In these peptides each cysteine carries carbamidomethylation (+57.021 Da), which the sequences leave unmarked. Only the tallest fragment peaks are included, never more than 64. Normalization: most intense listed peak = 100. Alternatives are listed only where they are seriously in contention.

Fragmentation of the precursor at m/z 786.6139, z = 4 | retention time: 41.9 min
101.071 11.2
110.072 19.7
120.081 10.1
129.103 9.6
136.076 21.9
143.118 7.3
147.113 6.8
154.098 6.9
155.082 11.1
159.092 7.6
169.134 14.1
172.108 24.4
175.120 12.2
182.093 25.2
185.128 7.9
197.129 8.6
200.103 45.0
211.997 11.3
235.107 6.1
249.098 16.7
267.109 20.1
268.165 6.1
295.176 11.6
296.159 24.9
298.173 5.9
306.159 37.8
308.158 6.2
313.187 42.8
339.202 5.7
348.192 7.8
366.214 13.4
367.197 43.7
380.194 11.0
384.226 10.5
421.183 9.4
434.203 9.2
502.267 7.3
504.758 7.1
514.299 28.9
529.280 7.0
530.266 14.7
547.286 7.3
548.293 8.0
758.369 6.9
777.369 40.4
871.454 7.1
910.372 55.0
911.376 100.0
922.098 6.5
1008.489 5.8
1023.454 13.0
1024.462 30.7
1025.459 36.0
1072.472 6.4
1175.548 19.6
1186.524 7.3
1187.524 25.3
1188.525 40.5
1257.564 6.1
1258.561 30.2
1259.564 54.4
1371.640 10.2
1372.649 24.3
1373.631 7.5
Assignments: 110.072: imm H, 120.081: imm F, 175.120: y(1), 249.098: b(2)-H2O, 267.109: b(2), 306.159: y(5)-H2O++, 380.194: b(3), 504.758: y(8)++, 514.299: y(4), 758.369: y(6), 871.454: y(7), 922.098: y(24)+++, 1187.524: b(11), 1373.631: y(24)-H2O++
Call: EHLTEGGNMAFHNHLNDFAHIEDPLER 0.90
Modifications: none | Chemical formula: C136H199N41O44S | Mass error: -1.6 ppm | Intensity explained: 19% | Backbone bonds with an ion: 8 of 26 | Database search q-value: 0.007 | Source protein: Inorganic phosphate transporter PHO84 (PHO84, P25297) | Neutral mass: 3142.426 Da | Order taken from the database: E1-H2, T4-F11, H12-A19, E22-D23, P24-E26

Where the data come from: The analysed material came from Saccharomyces cerevisiae. The digestion used trypsin. Instrument and fragmentation method: Q Exactive HF, HCD.